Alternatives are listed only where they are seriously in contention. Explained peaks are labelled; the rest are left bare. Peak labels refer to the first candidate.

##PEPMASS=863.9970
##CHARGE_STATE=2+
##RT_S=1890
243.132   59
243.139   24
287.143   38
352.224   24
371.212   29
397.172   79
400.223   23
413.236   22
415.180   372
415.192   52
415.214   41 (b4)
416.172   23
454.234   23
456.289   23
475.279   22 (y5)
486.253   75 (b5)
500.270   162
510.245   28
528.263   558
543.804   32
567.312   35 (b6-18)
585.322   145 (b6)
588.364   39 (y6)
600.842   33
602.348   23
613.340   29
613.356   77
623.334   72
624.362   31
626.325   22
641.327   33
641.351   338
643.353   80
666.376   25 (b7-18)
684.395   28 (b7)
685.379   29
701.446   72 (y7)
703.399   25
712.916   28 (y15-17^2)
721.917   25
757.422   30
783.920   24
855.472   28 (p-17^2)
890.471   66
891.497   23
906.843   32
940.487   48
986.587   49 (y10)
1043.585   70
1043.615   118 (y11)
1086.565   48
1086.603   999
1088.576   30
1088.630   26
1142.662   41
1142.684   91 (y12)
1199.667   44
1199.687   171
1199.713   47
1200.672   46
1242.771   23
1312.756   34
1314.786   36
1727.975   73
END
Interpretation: TLAEAVVGADVLLGLSAK, probability 90%
Modifications: none
Molecular formula: C77H135N19O25
Precursor error: -4.7 ppm
Share of listed intensity explained: 16%
Cleavages seen: 8 of 17
Protein: NADP-dependent malic enzyme (CA606_16500, A0A290N1N5)
Residues: 253-270
Species: Caulobacter vibrioides
Measured neutral mass: 1725.979 Da
Order taken from the database: T1-E4, A9-V11, G14-K18

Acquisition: The sample originates from Caulobacter vibrioides. Conditions of this sample: material: whole cells (total protein fraction). Protease used: trypsin. Mass spectrometer used: timsTOF Pro.